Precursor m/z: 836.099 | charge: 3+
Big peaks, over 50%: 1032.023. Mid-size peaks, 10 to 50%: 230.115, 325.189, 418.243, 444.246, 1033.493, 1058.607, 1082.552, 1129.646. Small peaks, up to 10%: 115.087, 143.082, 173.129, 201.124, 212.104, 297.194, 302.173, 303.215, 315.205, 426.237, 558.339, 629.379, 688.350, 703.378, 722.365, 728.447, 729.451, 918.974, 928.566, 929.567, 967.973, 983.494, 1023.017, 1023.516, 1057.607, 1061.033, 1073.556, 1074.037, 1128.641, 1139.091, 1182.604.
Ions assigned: 115.09 = a_2, 143.08 = b_2, 173.13 = SI-CO internal, 201.12 = SI internal, 212.10 = b_3-H2O, 230.12 = b_3, 302.17 = SIT internal, 303.22 = y_2, 325.19 = b_4-H2O, 418.24 = y_3, 426.24 = b_5-H2O, 444.25 = b_5, 703.38 = y_6, 918.97 = y_16²⁺, 983.49 = y_17²⁺, 1023.02 = y_18-H2O²⁺, 1023.52 = y_18-NH3²⁺, 1032.02 = y_18²⁺, 1073.56 = y_10, 1074.04 = y_19-NH3²⁺, 1082.55 = y_19²⁺, 1139.09 = y_20²⁺, 1182.60 = y_21²⁺
Candidate peptides:
1. AASITPEFMTRLDEAGIAVDDRK (confidence 90%)
PTMs: none
Calculated monoisotopic mass: 2505.2533 Da
Explained intensity: 70%
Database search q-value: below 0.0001
Protein's organism: Nitratidesulfovibrio vulgaris
Measured neutral mass: 2505.275 Da
Order not fixed by the main ion series: F8-D13, E14-I17, A18-D20, R22-K23
Another precursor seems to contribute: LGGNSLAETVVAGGIVGR (2+, m/z 835.47): 558.34 = y_6, 629.38 = y_7, 728.45 = y_8, 928.57 = y_10, 1057.61 = y_11, 1128.64 = y_12

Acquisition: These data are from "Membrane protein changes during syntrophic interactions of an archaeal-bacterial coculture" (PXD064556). Species listed for the study: Nitratidesulfovibrio vulgaris str. Hildenborough and Methanococcus maripaludis S2. Conditions of this sample: material: whole cells; medium: CCMA medium, anaerobic, 37 °C; time: stationary phase. Enzyme used for proteolysis: trypsin. Mass spectrometer: Orbitrap Exploris 480. Fragmentation method: HCD.